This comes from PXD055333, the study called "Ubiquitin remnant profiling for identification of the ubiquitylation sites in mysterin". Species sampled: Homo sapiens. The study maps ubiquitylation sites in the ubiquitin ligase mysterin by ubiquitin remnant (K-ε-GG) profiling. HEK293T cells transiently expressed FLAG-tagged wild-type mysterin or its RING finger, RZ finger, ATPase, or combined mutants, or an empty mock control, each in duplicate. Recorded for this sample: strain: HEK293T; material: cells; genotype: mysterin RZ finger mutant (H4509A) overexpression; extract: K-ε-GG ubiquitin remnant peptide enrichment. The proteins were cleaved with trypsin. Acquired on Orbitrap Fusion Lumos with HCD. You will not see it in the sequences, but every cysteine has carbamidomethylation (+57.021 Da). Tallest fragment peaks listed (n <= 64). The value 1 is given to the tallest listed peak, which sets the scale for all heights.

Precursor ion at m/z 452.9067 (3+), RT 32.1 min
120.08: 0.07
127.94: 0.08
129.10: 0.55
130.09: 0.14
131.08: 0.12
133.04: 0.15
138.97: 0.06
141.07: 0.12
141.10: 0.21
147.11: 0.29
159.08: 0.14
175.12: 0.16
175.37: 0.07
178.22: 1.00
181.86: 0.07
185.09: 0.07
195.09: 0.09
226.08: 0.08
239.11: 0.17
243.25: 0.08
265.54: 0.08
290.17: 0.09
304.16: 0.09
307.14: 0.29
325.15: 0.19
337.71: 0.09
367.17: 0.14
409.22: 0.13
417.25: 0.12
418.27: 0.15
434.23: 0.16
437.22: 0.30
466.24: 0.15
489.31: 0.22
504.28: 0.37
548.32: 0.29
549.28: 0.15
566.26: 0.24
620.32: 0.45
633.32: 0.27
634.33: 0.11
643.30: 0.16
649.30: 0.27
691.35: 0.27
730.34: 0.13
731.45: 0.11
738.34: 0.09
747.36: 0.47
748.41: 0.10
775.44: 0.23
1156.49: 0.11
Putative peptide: HTQVCK(gg)ASALK
Certainty: 90%
Intensity explained: 21%; Bonds covered: 7 of 10; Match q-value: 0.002; Protein's organism: Homo sapiens; Measured neutral mass: 1355.698 Da
Peak annotations:
ion	m/z
y1-18	129.10
y1-17	130.09
imm(C(cam))	133.04
y1	147.11
b2	239.11
b3	367.17
y4	418.27
b4	466.24
y5	489.31
y6	731.45